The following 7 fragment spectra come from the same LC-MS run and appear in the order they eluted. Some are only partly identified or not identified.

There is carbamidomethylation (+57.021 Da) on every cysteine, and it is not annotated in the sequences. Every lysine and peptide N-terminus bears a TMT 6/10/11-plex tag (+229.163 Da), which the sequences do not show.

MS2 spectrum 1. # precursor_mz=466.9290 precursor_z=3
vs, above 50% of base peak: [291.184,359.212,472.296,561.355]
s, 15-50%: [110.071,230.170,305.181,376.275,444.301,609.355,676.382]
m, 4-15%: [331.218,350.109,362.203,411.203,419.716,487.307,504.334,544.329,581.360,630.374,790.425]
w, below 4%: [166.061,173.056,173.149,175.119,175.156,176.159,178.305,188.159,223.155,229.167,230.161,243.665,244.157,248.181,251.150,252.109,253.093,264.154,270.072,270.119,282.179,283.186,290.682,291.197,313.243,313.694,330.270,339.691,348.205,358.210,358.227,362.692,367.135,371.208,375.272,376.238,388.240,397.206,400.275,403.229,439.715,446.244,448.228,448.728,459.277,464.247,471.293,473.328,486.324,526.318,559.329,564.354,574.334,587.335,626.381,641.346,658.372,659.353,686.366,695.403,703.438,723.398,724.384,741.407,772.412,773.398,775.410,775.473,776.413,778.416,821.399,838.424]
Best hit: ELHNN[Deamidated]GQK
Estimated probability: 99%
Assignments: y1+ (376.28), y2+ (504.33), y3+ (561.36), y4+ (676.38), y5+ (790.43), y6++ (464.25), b1+ (359.21), b2+ (472.30), b3+ (609.36), b3++ (305.18), b4+ (723.40), b4++ (362.20), b5+ (838.42), b5++ (419.72), b6++ (448.23), y2-H2O+ (486.32), y2-NH3+ (487.31), y2-NH3++ (244.16), y3-NH3+ (544.33), y4-H2O+ (658.37), y4-NH3+ (659.35), y5-NH3+ (773.40), b5-NH3+ (821.40), b5-NH3++ (411.20), b6-NH3++ (439.72), a1+ (331.22), a2+ (444.30), a3+ (581.36), a4+ (695.40), internal N[Deamidated]G (173.06), internal LH-CO (223.16), internal LH (251.15), internal HN (252.11), internal HNN[Deamidated] (367.14), Imm-H (110.07), cleaved tag (230.17), b6++ M+1 (448.73)

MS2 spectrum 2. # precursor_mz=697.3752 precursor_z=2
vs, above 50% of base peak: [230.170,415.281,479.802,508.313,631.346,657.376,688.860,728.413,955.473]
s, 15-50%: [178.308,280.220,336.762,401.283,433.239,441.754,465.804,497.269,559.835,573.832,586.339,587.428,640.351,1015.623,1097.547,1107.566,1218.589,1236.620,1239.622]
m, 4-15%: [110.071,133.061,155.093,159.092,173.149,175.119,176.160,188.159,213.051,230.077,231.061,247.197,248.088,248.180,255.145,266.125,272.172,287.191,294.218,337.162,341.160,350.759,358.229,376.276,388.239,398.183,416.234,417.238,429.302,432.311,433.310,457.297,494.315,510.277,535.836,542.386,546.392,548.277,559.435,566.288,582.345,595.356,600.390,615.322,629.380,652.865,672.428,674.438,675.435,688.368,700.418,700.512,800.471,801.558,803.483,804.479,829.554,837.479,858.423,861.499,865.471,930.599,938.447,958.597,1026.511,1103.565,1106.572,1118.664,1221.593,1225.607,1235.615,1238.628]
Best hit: KLEEGMDN
Estimated probability: 99%
Assignments: y1+ (133.06), y2+ (248.09), b1+ (587.43), b2+ (700.51), b3+ (829.55), b4+ (958.60), b4++ (479.80), b5+ (1015.62), b5++ (508.31), b6++ (573.83), b7++ (631.35), y2-H2O+ (230.08), y2-NH3+ (231.06), a1+ (559.44), a3+ (801.56), a4+ (930.60), parent-H2O++ (688.37), parent-NH3++ (688.86), cleaved tag (230.17)

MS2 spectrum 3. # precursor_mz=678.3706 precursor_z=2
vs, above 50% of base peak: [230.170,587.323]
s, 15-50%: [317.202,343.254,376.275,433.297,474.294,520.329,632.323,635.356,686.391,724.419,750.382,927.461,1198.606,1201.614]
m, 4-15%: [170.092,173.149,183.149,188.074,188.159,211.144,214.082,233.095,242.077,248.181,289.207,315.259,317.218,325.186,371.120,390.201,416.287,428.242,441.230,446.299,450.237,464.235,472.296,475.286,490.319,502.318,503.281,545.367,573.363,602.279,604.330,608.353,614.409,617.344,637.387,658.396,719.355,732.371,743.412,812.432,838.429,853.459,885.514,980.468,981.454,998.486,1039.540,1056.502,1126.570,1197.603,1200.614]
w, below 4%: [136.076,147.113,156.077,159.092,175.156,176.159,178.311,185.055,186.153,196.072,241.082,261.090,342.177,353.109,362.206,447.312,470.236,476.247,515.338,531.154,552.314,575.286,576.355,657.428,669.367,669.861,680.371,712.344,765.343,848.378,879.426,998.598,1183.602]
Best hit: SWESFNK
Estimated probability: 99%
Assignments: y1+ (376.28), y2+ (490.32), y3+ (637.39), y4+ (724.42), y5+ (853.46), y6+ (1039.54), b1+ (317.20), b2+ (503.28), b3+ (632.32), b4+ (719.36), b6+ (980.47), a1+ (289.21), a2+ (475.29), a3+ (604.33), parent-H2O++ (669.37), parent-NH3++ (669.86), Imm-W (159.09), cleaved tag (230.17)

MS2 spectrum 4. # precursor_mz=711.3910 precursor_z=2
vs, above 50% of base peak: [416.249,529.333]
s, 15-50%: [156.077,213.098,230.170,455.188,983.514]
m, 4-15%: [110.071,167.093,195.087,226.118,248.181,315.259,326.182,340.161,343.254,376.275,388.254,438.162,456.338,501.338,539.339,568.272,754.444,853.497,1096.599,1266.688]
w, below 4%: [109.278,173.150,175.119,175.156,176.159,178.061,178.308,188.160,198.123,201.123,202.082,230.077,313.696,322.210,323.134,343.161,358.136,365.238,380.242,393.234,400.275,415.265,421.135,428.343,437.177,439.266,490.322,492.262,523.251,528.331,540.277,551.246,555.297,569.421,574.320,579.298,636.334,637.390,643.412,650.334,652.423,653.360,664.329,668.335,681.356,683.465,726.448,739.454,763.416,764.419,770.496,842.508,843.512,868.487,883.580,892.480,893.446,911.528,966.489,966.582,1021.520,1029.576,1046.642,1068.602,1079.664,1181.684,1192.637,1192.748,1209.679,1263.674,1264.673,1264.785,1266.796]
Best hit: WIPQNDLLGH
Estimated probability: 50%
Runners-up: WLPQNDLLGH (50%)
The sequence fits with Ile and with Leu.
Assignments, taking the likeliest candidate: y1+ (156.08), y2+ (213.10), y3+ (326.18), y4+ (439.27), y6+ (668.34), y8+ (893.45), b1+ (416.25), b2+ (529.33), b4+ (754.44), b5+ (868.49), b6+ (983.51), b7+ (1096.60), b8+ (1209.68), y2-H2O+ (195.09), b6-NH3+ (966.49), a1+ (388.25), a2+ (501.34), a4+ (726.45), a7+ (1068.60), a8+ (1181.68), internal PQ-CO (198.12), internal ND-CO (202.08), internal PQ (226.12), internal ND (230.08), internal PQN (340.16), internal NDL (343.16), internal QND (358.14), internal PQND (455.19), internal PQNDL (568.27), internal PQNDLL (681.36), Imm-H (110.07), cleaved tag (230.17)

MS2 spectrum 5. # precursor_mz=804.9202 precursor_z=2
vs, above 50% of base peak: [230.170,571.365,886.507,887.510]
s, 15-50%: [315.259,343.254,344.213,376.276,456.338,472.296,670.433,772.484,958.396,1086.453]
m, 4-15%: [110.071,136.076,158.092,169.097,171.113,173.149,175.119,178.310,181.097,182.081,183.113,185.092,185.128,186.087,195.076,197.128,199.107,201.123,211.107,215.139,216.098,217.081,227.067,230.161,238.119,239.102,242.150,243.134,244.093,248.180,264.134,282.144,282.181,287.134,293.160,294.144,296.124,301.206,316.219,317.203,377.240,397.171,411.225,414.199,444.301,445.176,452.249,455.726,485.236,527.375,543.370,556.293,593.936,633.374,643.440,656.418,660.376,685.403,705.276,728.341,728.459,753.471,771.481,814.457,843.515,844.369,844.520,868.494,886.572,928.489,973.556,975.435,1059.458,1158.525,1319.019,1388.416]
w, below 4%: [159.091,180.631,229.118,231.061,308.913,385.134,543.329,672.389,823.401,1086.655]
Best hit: LEVVTDPTTNAGY
Estimated probability: 99%
Assignments: y1+ (182.08), y2+ (239.10), b1+ (343.25), b2+ (472.30), b3+ (571.37), b4+ (670.43), b5+ (771.48), b6+ (886.51), b5-H2O+ (753.47), b6-H2O+ (868.49), a1+ (315.26), a2+ (444.30), a3+ (543.37), internal TNA (287.13), internal PTTN (414.20), internal PTTNA (485.24), Imm-Y (136.08), cleaved tag (230.17), b6+ M+1 (887.51)

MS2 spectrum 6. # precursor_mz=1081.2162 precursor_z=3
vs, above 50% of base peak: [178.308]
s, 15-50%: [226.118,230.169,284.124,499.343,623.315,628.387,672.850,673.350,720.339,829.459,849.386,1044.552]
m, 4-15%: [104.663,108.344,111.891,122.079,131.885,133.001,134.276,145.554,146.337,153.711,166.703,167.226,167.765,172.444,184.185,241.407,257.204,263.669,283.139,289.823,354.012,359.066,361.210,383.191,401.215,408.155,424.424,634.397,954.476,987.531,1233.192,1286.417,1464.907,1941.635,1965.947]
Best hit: GVLESNTGGPQAAEPGEVLTYQWNIPER
Estimated probability: 60%
Runners-up: other (40%)
Assignments: y3+ (401.22), b3+ (499.34), b4+ (628.39), b6+ (829.46), b8+ (987.53), b9+ (1044.55), cleaved tag (230.17)

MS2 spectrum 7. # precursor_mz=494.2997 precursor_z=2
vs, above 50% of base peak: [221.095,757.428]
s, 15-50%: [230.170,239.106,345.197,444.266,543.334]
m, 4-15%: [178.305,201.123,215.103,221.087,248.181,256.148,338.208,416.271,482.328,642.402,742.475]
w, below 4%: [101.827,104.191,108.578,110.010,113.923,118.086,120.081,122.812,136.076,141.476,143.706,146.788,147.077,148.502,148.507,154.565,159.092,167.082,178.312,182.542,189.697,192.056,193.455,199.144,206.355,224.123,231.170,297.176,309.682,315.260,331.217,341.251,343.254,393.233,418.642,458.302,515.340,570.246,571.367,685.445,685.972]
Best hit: DVVVDLV
Estimated probability: 98%
Assignments: y1+ (118.09), y2+ (231.17), b1+ (345.20), b2+ (444.27), b3+ (543.33), b4+ (642.40), b5+ (757.43), a2+ (416.27), a3+ (515.34), cleaved tag (230.17)

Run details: Sample organism: Mus musculus. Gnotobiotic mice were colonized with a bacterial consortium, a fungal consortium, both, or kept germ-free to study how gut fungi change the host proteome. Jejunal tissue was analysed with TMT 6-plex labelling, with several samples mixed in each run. Proteins were proteolysed with trypsin. Spectra were recorded on Orbitrap Fusion Lumos using HCD fragmentation.